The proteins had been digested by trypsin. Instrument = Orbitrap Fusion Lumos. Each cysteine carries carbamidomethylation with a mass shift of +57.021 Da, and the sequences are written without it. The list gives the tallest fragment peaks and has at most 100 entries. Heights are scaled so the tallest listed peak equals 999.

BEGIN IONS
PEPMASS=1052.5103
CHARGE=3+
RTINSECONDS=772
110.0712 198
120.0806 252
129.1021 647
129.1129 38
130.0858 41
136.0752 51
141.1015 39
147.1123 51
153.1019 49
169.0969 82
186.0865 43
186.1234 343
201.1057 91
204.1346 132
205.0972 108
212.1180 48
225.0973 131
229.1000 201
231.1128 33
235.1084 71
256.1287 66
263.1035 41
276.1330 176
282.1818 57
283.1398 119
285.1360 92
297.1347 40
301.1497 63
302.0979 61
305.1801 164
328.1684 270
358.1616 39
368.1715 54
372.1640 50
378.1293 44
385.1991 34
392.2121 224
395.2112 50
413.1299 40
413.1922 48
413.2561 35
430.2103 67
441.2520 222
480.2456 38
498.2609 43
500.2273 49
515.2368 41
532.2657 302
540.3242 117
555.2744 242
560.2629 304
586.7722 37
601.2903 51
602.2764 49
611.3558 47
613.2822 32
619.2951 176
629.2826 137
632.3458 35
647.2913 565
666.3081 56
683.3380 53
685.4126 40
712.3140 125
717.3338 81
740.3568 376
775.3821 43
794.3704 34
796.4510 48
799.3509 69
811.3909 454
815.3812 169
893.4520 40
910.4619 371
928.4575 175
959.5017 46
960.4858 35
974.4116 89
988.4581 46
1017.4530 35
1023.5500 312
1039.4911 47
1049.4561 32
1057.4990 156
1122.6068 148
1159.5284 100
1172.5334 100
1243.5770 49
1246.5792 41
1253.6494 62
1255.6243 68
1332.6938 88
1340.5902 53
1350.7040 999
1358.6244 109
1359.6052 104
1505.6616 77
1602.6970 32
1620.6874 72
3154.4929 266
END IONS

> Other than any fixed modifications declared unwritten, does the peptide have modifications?
The answer is no.

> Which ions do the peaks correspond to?
147.1123 y1 +K, 204.1346 y2 +G, 305.1801 y3 +T, 392.2121 y4 +S, 555.2744 y5 +Y, 683.3380 y6 +Q, 740.3568 y7 +G, 811.3909 y8 +A, 910.4619 y9 +V, 1023.5500 y10 +L, 1122.6068 y11 +V, 1253.6494 y12 +M, 1350.7040 y13 +P, 205.0972 b2 +FG, 276.1330 b3 +A, 560.2629 b5 +FH, 647.2913 b6 +S, 815.3812 b8 +PA, 928.4575 b9 +L, 1057.4990 b10 +E, 1172.5334 b11 +D, 586.7722 b11^2, 1243.5770 b12 +A, 1505.6616 b14 +DF, 1620.6874 b15 +D, 1017.4530 b19^2, 129.1021 y1-18, 130.0858 y1-17, 186.1234 y2-18, 666.3081 y6-17, 794.3704 y8-17, 1332.6938 y13-18, 629.2826 b6-18, 1039.4911 b10-18, 613.2822 b12-18^2, 1340.5902 b13-18, 1602.6970 b15-18, 532.2657 a5, 619.2951 a6, 141.1015 internal PA-28, 169.0969 internal PA, 186.0865 internal GQ, 201.1057 internal PM-28, 225.0973 internal HS, 229.1000 internal PM, 235.1084 internal DF-28, 256.1287 internal SPA, 263.1035 internal DF, 282.1818 internal PAL, 285.1360 internal FH, 301.1497 internal DGK, 302.0979 internal DAD, 328.1684 internal PMV, 358.1616 internal LED, 372.1640 internal FHS, 378.1293 internal DFD, 413.1922 internal GAFH, 441.2520 internal PMVL, 611.3558 internal PMVLVA, 110.0712 imm(H), 120.0806 imm(F), 136.0752 imm(Y)

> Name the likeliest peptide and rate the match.
FGAFHSPALEDADFDGKPMVLVAGQYSTGK
Confidence: 0.99

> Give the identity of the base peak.
m/z 1350.7040: y13, the last 13 residues (PMVLVAGQYSTGK), charge 1+.